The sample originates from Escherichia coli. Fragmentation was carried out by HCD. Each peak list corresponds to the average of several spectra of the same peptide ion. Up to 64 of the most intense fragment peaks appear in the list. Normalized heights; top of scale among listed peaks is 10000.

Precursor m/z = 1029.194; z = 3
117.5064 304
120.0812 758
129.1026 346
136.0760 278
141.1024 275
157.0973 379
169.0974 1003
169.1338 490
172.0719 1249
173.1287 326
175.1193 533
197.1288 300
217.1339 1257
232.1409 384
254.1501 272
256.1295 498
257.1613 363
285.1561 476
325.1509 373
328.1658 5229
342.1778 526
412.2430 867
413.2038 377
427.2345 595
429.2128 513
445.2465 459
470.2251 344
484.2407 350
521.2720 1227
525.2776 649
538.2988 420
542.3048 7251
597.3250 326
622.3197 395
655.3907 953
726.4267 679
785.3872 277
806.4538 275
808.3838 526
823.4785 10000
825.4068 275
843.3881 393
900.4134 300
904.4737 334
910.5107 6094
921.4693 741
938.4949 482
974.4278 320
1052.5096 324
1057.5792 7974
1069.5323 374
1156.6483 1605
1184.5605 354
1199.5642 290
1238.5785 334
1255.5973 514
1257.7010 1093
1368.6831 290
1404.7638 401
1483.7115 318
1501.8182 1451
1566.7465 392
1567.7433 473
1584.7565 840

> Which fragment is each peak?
{"175.1193": "y1 +R", "232.1409": "y2 +G", "542.3048": "y5 +PVN", "655.3907": "y6 +L", "726.4267": "y7 +A", "823.4785": "y8 +P", "412.2430": "y8++", "910.5107": "y9 +S", "1057.5792": "y10 +F", "1156.6483": "y11 +V", "1257.7010": "y12 +T", "1404.7638": "y13 +F", "1501.8182": "y14 +P", "172.0719": "b2 +GN", "285.1561": "b3 +I", "342.1778": "b4 +G", "538.2988": "b6 +PV", "825.4068": "b9 +TDA", "938.4949": "b10 +L", "1069.5323": "b11 +M", "1184.5605": "b12 +D", "1255.5973": "b13 +A", "1368.6831": "b14 +L", "1483.7115": "b15 +D", "1584.7565": "b16 +T", "427.2345": "y4-H2O", "525.2776": "y5-NH3", "806.4538": "y8-NH3", "325.1509": "b4-NH3", "521.2720": "b6-NH3", "622.3197": "b7-NH3", "808.3838": "b9-NH3", "921.4693": "b10-NH3", "1052.5096": "b11-NH3", "1238.5785": "b13-NH3", "1566.7465": "b16-H2O", "1567.7433": "b16-NH3", "257.1613": "a3", "141.1024": "int PA-CO", "169.0974": "int PA", "169.1338": "int PV-CO", "197.1288": "int PV", "254.1501": "int GPV", "256.1295": "int SPA", "413.2038": "int PVTD", "445.2465": "int PFTV", "484.2407": "int PVTDA", "597.3250": "int PVTDAL", "120.0812": "immonium F"}

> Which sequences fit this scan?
{"GNIGPVTDALMDALDTPFTVFSPALPVNGR": "99%"}

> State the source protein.
3-oxo-tetronate kinase (otnK, Q46889), residues 93 to 122.

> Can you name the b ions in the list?
b2, b3, b4, b6, b9, b10, b11, b12, b13, b14, b15 and b16.

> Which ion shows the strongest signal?
m/z 823.4785 = y8; the last 8 residues (PALPVNGR), charge 1+.